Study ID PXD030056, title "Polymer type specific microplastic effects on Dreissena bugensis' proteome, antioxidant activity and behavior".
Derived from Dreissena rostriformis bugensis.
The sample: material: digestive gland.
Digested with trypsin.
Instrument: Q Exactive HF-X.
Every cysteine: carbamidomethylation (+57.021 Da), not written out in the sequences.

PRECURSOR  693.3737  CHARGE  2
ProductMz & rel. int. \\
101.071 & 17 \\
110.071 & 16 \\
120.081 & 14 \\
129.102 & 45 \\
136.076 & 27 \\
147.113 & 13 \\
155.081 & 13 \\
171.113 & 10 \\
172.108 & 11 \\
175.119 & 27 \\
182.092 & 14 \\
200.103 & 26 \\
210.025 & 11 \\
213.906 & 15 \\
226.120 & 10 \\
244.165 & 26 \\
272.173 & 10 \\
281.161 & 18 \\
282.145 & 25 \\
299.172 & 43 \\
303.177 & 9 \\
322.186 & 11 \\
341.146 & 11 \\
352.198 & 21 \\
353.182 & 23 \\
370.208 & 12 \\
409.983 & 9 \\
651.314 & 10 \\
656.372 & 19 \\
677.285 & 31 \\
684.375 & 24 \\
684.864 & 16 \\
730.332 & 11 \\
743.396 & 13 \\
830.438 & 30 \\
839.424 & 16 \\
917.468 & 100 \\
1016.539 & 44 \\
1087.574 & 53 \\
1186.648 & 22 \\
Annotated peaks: 175.119 is y1 +R | 272.173 is y2 +P | 656.372 is y6 | 830.438 is y8 +SS | 917.468 is y9 +S | 1016.539 is y10 +V | 1087.574 is y11 +A | 1186.648 is y12 +V | 200.103 is b2 +QA | 299.172 is b3 +V | 370.208 is b4 +A | 182.092 is b2-H2O | 281.161 is b3-H2O | 282.145 is b3-NH3 | 352.198 is b4-H2O | 353.182 is b4-NH3 | 101.071 is a1 | 172.108 is a2 | 684.375 is parent-H2O^2 | 684.864 is parent-NH3^2 | 171.113 is internal-AV
Putative IDs:
- QAVAVSSSPVTSPR, very high
Elemental formula: C58H100N18O21 | Explained intensity: 64% | Source protein: E3 ubiquitin-protein ligase UBR4 (DPMN_146237, A0A9D4J1W8) | Location: 897-910